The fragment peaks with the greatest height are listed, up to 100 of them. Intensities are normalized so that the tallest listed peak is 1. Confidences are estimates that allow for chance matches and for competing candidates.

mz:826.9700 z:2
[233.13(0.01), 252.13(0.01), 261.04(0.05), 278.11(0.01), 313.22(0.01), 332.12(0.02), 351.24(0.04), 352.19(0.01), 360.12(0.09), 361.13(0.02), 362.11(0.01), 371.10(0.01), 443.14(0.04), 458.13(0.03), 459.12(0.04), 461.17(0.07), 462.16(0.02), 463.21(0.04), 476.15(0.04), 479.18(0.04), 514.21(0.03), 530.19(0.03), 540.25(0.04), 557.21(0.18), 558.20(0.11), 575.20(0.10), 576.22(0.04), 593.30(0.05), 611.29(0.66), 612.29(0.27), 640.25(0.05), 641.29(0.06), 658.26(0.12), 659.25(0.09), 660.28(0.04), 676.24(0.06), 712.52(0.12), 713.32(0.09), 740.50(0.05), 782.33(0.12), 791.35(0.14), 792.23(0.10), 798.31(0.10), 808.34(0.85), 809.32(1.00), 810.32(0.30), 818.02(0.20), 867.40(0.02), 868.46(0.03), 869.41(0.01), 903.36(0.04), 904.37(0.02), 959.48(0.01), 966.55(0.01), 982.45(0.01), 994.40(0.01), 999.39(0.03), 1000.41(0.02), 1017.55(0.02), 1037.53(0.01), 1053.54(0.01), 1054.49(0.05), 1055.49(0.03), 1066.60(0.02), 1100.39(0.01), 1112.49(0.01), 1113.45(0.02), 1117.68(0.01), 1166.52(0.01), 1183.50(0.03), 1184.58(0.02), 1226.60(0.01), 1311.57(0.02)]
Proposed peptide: EVIQEWNLTNIK[+4.0251]R[+6.0201] (confidence 70%)
Observed mass: 1651.925 Da
Peak annotations:
m/z 540.25: y4
m/z 641.29: y5
m/z 818.02: p-H2O²⁺
m/z 868.46: y7
m/z 869.41: y7 isotope
m/z 1054.49: y8
m/z 1055.49: y8 isotope
m/z 1183.50: y9
m/z 1184.58: y9 isotope

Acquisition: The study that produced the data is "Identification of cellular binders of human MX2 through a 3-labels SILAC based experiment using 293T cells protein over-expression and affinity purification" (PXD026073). Sample species: Homo sapiens. Experimental condition: strain: 293T; material: cell lysate; extract: streptavidin affinity purification. The enzyme used for digestion was trypsin. Mass spectrometer: LTQ Orbitrap Velos. Fragment masses are of low resolution, good to about 0.5 m/z.